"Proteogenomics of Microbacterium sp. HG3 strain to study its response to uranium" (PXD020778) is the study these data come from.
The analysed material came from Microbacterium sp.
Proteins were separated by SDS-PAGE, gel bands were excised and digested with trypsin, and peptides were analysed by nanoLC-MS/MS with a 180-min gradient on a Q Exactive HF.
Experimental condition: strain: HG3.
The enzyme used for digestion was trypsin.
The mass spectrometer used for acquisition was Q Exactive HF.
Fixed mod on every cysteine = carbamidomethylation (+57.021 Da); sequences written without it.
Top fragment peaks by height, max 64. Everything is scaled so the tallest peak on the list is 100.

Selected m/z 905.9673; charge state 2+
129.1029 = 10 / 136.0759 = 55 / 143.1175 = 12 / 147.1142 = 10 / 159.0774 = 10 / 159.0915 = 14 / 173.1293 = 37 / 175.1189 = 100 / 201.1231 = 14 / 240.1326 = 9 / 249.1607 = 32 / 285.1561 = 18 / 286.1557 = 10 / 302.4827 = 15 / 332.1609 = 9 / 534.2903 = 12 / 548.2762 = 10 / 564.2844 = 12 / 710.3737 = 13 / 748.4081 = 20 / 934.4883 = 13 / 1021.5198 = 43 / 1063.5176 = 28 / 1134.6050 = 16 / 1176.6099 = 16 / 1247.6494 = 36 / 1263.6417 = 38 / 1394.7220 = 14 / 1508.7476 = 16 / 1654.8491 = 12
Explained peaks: 175.12: y1 +R, 564.28: y4 +FNQ, 748.41: y6 +LA, 934.49: y7 +W, 1021.52: y8 +S, 1134.61: y9 +I, 1263.64: y10 +E, 710.37: y11(2+) +R, 548.28: b4, 1063.52: b8, 1176.61: b9 +L, 1247.65: b10 +A, 1394.72: b11 +F, 1508.75: b12 +N, 286.16: y2-17, 249.16: a2, 173.13: internal IS-28, 201.12: internal IS, 136.08: immonium Y, 159.09: immonium W
Sequence: YLDREISWLAFNQR
ID confidence: 50%
Other possibilities: YLDRELSWLAFNQR, probability 50%
Mass alone cannot separate the I and L versions.
Precursor neutral mass: 1809.920 Da